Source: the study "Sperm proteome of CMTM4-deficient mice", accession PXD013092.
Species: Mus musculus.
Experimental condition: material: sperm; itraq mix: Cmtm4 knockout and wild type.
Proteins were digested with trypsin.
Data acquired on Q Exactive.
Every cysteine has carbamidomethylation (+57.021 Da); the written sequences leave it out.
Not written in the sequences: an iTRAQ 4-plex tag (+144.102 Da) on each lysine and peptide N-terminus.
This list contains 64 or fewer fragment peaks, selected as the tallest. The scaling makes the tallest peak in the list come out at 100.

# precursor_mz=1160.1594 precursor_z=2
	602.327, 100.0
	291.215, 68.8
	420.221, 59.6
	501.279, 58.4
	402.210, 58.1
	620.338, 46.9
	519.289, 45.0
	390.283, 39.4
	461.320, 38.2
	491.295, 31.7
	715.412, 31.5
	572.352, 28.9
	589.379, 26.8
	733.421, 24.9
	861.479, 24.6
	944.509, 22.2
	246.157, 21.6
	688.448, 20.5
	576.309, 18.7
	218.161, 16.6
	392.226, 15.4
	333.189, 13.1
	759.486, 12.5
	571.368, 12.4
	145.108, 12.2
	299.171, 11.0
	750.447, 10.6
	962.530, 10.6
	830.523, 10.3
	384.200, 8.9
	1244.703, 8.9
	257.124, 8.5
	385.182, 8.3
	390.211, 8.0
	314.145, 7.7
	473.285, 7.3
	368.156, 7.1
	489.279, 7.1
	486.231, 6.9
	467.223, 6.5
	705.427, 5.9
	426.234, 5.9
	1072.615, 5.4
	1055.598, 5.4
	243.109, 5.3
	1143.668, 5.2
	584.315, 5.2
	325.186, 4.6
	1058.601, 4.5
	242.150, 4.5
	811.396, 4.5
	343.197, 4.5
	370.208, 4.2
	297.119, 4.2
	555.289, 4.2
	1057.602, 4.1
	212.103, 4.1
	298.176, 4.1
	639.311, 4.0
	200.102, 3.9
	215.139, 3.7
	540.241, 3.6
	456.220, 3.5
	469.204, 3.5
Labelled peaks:
291.215	y1 +K
390.283	y2 +V
461.320	y3 +A
589.379	y4 +Q
688.448	y5 +V
759.486	y6 +A
830.523	y7 +A
1072.615	y9 +QN
1143.668	y10 +A
1244.703	y11 +T
246.157	b1 +T
333.189	b2 +S
420.221	b3 +S
519.289	b4 +V
620.338	b5 +T
733.421	b6 +L
861.479	b7 +Q
962.530	b8 +T
571.368	y4-H2O
572.352	y4-NH3
1055.598	y9-NH3
402.210	b3-H2O
501.279	b4-H2O
602.327	b5-H2O
715.412	b6-H2O
944.509	b8-H2O
1057.602	b9-H2O
218.161	a1
392.226	a3
491.295	a4
705.427	a6
200.102	internal-AQ
215.139	internal-TL
242.150	internal-LQ
243.109	internal-QN
257.124	internal-NAA
299.171	internal-AVQ
314.145	internal-AQN
325.186	internal-TLQ-H2O
343.197	internal-TLQ
370.208	internal-AAVQ
385.182	internal-AQNA
145.108	cleaved tag
1058.601	b9-H2O+i
Proposed peptide: TSSVTLQTITAQNAAVQAVK
Estimated confidence: secure
Precursor mass error: -0.3 ppm | Share of listed intensity explained: 88% | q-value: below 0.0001 | Organism: Mus musculus | Neutral mass: 2318.304 Da